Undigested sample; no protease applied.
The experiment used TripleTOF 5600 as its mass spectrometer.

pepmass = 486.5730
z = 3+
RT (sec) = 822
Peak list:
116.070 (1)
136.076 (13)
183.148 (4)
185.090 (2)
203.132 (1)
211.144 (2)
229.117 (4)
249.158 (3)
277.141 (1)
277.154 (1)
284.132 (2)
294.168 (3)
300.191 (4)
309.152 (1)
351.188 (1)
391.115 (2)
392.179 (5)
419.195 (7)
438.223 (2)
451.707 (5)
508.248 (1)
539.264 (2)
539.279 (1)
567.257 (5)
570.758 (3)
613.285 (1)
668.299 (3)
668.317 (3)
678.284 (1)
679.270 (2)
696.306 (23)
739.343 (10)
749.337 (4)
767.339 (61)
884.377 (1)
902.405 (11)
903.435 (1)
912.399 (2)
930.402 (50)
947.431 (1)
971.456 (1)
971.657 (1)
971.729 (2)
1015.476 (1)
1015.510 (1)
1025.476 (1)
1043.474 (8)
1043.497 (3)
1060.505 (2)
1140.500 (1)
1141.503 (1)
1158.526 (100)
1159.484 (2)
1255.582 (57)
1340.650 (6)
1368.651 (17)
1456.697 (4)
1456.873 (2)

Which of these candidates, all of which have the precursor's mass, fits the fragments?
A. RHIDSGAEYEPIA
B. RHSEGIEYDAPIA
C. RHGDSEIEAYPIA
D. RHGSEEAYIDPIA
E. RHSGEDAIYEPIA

Pick D, RHGSEEAYIDPIA.

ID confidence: very high, 99%
Interpreted peaks: y3+ 300.191 | b2+ 294.168 | b3+ 351.188 | b4+ 438.223 | b5+ 567.257 | b5++ 284.132 | b6+ 696.306 | b7+ 767.339 | b8+ 930.402 | b9+ 1043.497 | b10+ 1158.526 | b11+ 1255.582 | b12+ 1368.651 | b2-NH3+ 277.141 | b6-H2O+ 678.284 | b6-NH3+ 679.270 | b7-H2O+ 749.337 | b8-H2O+ 912.399 | b9-H2O+ 1025.476 | b10-H2O+ 1140.500 | b10-NH3+ 1141.503 | b10-H2O++ 570.758 | a5+ 539.264 | a7+ 739.343 | a8+ 902.405 | a12+ 1340.650 | internal PI-CO 183.148 | internal PI 211.144 | internal ID 229.117 | internal YI-CO 249.158 | internal YI 277.154 | internal YID 392.179 | imm Y 136.076